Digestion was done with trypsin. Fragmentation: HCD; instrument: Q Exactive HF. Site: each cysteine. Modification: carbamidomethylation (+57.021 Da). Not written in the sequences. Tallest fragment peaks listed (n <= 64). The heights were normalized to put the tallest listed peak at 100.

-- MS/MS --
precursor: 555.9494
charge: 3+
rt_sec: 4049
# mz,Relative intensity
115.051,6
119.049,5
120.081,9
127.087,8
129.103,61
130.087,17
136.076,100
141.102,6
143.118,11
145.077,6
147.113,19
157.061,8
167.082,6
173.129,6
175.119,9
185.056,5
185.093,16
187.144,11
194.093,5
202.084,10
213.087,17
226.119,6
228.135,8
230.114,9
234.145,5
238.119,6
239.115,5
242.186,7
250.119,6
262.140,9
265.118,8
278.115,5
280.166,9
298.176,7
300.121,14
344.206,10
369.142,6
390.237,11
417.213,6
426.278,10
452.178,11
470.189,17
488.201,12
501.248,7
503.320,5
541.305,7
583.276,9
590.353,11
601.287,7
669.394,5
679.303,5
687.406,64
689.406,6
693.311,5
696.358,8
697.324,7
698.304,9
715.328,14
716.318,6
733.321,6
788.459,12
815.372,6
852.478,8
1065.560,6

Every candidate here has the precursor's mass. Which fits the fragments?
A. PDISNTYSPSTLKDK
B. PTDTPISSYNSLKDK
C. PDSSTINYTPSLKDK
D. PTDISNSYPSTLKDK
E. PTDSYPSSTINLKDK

C: PDSSTINYTPSLKDK. The counts of b and y ions that match are 6 for A, 5 for B, 14 for C, 6 for D and 4 for E.

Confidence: near certain, 99%
Annotated peaks: {"129.10": "y1-H2O", "130.09": "y1-NH3", "136.08": "imm. Y", "147.11": "y1", "185.09": "a2", "213.09": "b2", "228.14": "int IN", "242.19": "int LK", "250.12": "int NY-CO", "262.14": "y2", "265.12": "int YT", "278.12": "int NY", "280.17": "int PSL-H2O", "298.18": "int PSL", "300.12": "b3", "344.21": "y6++", "369.14": "b4-H2O", "390.24": "y3", "470.19": "b5-H2O", "488.20": "b5", "503.32": "y4", "583.28": "b6-H2O", "590.35": "y5", "601.29": "b6", "669.39": "y6-H2O", "687.41": "y6", "697.32": "b7-H2O", "698.30": "b7-NH3", "715.33": "b7", "788.46": "y7", "1065.56": "y9"}